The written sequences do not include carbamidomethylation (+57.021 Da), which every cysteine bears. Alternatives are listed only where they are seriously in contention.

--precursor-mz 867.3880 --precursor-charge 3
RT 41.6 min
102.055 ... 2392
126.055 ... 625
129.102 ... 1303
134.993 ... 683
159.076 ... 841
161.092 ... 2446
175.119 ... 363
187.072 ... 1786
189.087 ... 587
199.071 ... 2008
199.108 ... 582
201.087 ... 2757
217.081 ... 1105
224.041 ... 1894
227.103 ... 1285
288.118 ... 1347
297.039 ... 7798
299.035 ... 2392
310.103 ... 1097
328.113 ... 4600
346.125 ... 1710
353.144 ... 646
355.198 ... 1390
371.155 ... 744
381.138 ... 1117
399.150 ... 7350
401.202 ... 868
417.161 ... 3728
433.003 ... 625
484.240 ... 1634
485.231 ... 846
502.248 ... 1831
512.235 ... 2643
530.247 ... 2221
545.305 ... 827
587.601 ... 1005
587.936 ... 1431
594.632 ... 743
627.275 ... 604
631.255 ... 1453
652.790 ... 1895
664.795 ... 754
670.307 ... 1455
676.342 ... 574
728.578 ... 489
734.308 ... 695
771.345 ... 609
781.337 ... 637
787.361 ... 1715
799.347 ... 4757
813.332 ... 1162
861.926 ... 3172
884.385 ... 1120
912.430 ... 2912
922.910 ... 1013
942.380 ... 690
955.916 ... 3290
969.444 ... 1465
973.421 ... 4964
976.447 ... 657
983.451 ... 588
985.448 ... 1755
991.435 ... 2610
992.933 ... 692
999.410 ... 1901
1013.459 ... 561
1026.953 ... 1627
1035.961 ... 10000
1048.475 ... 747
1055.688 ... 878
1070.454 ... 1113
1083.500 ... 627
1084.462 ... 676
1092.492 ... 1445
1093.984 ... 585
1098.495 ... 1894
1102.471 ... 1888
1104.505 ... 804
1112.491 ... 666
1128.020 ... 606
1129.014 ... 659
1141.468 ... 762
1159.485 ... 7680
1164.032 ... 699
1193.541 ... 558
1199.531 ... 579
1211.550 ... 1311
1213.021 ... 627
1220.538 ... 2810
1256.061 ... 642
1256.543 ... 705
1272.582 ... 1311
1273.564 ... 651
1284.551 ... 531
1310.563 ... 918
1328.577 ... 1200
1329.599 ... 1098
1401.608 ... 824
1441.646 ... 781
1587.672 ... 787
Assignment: ESEALPEKEGEELGEGERPEEDAA
Estimated confidence: very strong
Also possible: none
Formula: C106H166N28O48
Calculated monoisotopic mass: 2599.1409 Da
Error: +0.5 ppm
Share of listed intensity explained: 60%
Precursor neutral mass: 2599.142 Da
Peaks accounted for: 161.09 y2, 631.26 y6, 787.36 y7, 973.42 y9, 1102.47 y10, 1159.49 y11, 1272.58 y12, 1401.61 y13, 1587.67 y15, 922.91 y17++, 1035.96 y19++, 1092.49 y20++, 1128.02 y21++, 217.08 b2, 346.13 b3, 417.16 b4, 530.25 b5, 1013.46 b9, 1199.53 b11, 1328.58 b12, 664.80 b12++, 1441.65 b13, 985.45 b18++, 1098.50 b20++, 1220.54 b22++, 1256.06 b23++, 1084.46 y10-H2O, 1141.47 y11-H2O, 1026.95 y19-H2O++, 1083.50 y20-H2O++, 199.07 b2-H2O, 328.11 b3-H2O, 399.15 b4-H2O, 512.24 b5-H2O, 1310.56 b12-H2O, 976.45 b18-H2O++, 1211.55 b22-H2O++, 102.06 a1, 189.09 a2, 502.25 a5, 159.08 int EG-CO, 187.07 int EG, 199.11 int PE-CO, 201.09 int EA, 227.10 int PE, 288.12 int SEA, 355.20 int PEK, 401.20 int SEAL, 484.24 int PEKE, 670.31 int PEKEGE

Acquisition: Sampled organism(s): Homo sapiens. The sample: run type: fraction series; material: ureter tissue; clinical group: healthy; extract: whole tissue protein extract, OFFGel isoelectric focusing prefractionation, tryptic digest; method: Q Exactive, 120 min reversed-phase gradient, DDA; fraction: OFFGel fraction 1. How were the ions fragmented? By HCD.